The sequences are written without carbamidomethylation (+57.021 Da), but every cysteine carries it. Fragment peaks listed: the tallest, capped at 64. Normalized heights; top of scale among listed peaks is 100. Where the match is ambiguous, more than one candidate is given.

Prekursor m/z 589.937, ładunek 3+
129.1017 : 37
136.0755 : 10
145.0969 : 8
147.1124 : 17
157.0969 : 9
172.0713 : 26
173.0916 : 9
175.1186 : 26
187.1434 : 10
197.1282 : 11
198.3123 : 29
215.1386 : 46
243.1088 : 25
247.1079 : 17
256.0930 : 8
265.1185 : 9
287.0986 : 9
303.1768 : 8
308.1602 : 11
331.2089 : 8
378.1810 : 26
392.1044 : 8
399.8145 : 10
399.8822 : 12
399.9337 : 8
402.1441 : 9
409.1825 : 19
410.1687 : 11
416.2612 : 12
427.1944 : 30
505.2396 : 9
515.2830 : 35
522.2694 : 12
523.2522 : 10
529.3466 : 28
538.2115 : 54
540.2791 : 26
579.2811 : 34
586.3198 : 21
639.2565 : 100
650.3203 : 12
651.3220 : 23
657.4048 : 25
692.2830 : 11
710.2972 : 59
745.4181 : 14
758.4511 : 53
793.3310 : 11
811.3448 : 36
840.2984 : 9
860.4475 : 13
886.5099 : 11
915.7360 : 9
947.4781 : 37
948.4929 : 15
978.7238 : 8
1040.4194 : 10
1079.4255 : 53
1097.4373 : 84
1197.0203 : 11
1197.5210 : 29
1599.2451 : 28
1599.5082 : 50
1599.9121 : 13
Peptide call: NGATTIIGGGDTATCCAK, almost certain
Bond coverage: 10 of 17
Annotation:
  639.2565 y5
  1097.4373 y11
  710.2972 y6
  538.2115 y4
  1079.4255 y11-H2O
  129.1017 y1-H2O
  811.3448 y7
  427.1944 b5-H2O
  540.2791 b6-H2O
  172.0713 b2
  378.1810 y3
  243.1088 b3
  147.1124 y1
  793.3310 y7-H2O
  692.2830 y6-H2O
  1040.4194 y10
  287.0986 internal GGGD
  392.1044 internal CCA

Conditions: The sample derives from Schistosoma mansoni. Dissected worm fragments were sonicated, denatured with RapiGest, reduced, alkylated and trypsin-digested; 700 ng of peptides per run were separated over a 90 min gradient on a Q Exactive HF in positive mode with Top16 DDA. Digest: trypsin. Instrument of acquisition: Q Exactive HF.